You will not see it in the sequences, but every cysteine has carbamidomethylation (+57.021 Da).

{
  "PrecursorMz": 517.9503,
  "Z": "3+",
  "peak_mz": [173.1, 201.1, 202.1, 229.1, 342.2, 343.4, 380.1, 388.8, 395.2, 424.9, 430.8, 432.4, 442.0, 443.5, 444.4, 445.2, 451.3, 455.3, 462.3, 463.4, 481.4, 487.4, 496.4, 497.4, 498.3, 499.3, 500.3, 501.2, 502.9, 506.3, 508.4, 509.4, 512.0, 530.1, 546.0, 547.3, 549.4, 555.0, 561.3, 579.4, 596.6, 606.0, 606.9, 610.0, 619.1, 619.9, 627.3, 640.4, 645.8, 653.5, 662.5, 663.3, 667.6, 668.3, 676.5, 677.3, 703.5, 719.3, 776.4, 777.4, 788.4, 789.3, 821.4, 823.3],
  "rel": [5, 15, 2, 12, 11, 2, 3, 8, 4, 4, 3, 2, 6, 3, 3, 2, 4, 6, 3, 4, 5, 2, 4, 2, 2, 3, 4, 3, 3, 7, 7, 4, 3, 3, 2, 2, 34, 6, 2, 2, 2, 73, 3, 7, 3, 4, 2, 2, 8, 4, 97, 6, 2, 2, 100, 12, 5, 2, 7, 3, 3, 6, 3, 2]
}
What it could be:
- DLLLATHEEAAGALK [confident]
Theoretical neutral mass: 1550.8304 Da | Precursor mass error: -0.9 ppm | Share of listed intensity explained: 46% | Backbone bonds with an ion: 5 of 14 | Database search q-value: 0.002 | Neutral mass: 1550.829 Da | Residues the ladder does not order: D1-L2, A5-T6, E8-K15
Assigned peaks:
y8 788.4
y9^2+ 463.4
y11^2+ 549.4
y12^2+ 606.0
y13^2+ 662.5
b2 229.1
b3 342.2
b4 455.3
a2 201.1

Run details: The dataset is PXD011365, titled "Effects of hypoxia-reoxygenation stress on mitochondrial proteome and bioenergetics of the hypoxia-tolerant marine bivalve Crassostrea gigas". Organism of origin: Magallana gigas. Experimental condition: material: gill mitochondria; extract: phosphoprotein-enriched mitochondrial proteins. The proteins underwent trypsin digestion. Fragment masses are of low resolution, good to about 0.5 m/z.